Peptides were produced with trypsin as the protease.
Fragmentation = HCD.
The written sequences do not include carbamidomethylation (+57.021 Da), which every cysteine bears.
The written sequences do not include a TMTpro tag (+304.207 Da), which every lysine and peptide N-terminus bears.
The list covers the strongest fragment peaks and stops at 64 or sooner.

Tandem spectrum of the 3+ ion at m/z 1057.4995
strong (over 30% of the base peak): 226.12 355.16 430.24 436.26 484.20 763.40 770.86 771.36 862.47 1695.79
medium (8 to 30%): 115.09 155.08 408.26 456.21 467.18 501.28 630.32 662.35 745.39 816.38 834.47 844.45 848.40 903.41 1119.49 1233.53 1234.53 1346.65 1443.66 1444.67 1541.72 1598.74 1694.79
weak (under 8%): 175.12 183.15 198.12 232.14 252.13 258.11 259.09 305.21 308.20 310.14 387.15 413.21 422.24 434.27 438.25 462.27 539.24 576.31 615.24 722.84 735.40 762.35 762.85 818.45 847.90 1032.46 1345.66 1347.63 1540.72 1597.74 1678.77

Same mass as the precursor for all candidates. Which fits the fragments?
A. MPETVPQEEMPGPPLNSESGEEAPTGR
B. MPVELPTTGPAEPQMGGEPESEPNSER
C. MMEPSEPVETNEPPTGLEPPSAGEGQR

The peptide is MPETVPQEEMPGPPLNSESGEEAPTGR (A).

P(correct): 99%
Labelled peaks: 175.12 y1, 232.14 y2, 430.24 y4, 501.28 y5, 630.32 y6, 816.38 y8, 903.41 y9, 1032.46 y10, 1119.49 y11, 1233.53 y12, 1443.66 y14, 1540.72 y15, 770.86 y15²⁺, 1597.74 y16, 1694.79 y17, 847.90 y17²⁺, 436.26 b1, 662.35 b3, 763.40 b4, 862.47 b5, 1345.66 b9, 413.21 y4-NH3, 762.35 y15-NH3²⁺, 745.39 b4-H2O, 844.45 b5-H2O, 408.26 a1, 735.40 a4, 834.47 a5, 155.08 internal PG, 198.12 internal PQ-CO, 226.12 internal PQ, 252.13 internal PGP, 258.11 internal QE, 259.09 internal EE, 308.20 internal PPL, 355.16 internal PQE, 387.15 internal QEE, 422.24 internal PPLN, 462.27 internal PGPPL, 484.20 internal PQEE, 576.31 internal PGPPLN, 615.24 internal PQEEM, 305.21 cleaved tag, 762.85 y15-NH3²⁺ 13C, 771.36 y15²⁺ 13C, 1234.53 y12 13C, 1444.67 y14 13C, 1541.72 y15 13C, 1598.74 y16 13C, 1695.79 y17 13C